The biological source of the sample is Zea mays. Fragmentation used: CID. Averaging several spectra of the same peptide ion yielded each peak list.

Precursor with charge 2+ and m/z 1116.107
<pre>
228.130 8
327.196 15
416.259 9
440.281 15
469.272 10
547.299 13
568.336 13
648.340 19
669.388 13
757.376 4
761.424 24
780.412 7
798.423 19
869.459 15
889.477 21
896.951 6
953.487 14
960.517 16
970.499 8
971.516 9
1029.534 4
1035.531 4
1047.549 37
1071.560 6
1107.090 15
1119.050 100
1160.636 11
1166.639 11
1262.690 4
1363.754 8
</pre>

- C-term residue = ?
  R, that is, arginine.

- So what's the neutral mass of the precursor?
  First m/z − 1.00728, then × 2: 2230.199 Da.

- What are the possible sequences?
  VQVLQTEATTLSAQLTMLQR
Assignment confidence: 0.99
Alternative assignments: none close

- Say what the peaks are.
  y3 = 416.259, y4 = 547.299, y5 = 648.340, y6 = 761.424, y7 = 889.477, y8 = 960.517, y9 = 1047.549, y10 = 1160.636, b2 = 228.130, b3 = 327.196, b4 = 440.281, b5 = 568.336, b6 = 669.388, b7 = 798.423, b8 = 869.459, b9 = 970.499, b10 = 1071.560, y9-H2O = 1029.534, b7-H2O = 780.412, b9-NH3 = 953.487, b11-H2O = 1166.639, precursor-H2O^2+ = 1107.090, int QVLQ = 469.272, b9 isotope = 971.516

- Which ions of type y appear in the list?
  y3, y4, y5, y6, y7, y8, y9 and y10.

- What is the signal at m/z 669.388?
  Assignment for m/z 669.388: b6, i.e. the first 6 residues (VQVLQT), charge 1+.

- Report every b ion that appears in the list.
  b2, b3, b4, b5, b6, b7, b8, b9 and b10.